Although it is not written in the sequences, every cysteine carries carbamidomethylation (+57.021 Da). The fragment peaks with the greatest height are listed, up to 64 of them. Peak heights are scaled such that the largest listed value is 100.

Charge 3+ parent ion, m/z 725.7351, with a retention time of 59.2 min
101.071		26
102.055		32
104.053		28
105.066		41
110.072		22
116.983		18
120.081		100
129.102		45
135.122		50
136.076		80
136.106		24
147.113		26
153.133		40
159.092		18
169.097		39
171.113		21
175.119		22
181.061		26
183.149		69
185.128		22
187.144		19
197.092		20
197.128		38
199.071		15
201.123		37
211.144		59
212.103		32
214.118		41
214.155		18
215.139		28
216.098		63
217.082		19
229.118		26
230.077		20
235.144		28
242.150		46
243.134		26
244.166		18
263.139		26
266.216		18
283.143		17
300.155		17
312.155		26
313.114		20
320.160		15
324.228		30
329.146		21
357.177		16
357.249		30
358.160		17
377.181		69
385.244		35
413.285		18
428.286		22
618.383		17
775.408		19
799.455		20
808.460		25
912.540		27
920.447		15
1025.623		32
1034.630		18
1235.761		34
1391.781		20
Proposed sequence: VNDTIQIDLETGK[Label:13C(6)]ITDFIK[Label:13C(6)]
Probability: 0.90
Runners-up: none
Theoretical neutral mass: 2174.1873 Da | Error: -1.8 ppm | Cleavages seen: 7 of 18 | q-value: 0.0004 | Protein match: Small ribosomal subunit protein eS4 (Rps4x, P62702) | Location: 156-174
Annotated peaks: 153.13 y1, 266.22 y2, 413.29 y3, 1034.63 y9, 1391.78 y12, 214.12 b2, 329.15 b3, 135.12 y1-H2O, 136.11 y1-NH3, 197.09 b2-NH3, 101.07 immonium Q, 102.06 immonium E, 120.08 immonium F

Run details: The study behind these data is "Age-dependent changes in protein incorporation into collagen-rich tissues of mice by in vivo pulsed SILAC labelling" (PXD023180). In terms of species, the sample is from Mus musculus. Conditions of this sample: treatment: pulsed SILAC heavy lysine diet. Digestion: trypsin. Fragmentation technique: HCD.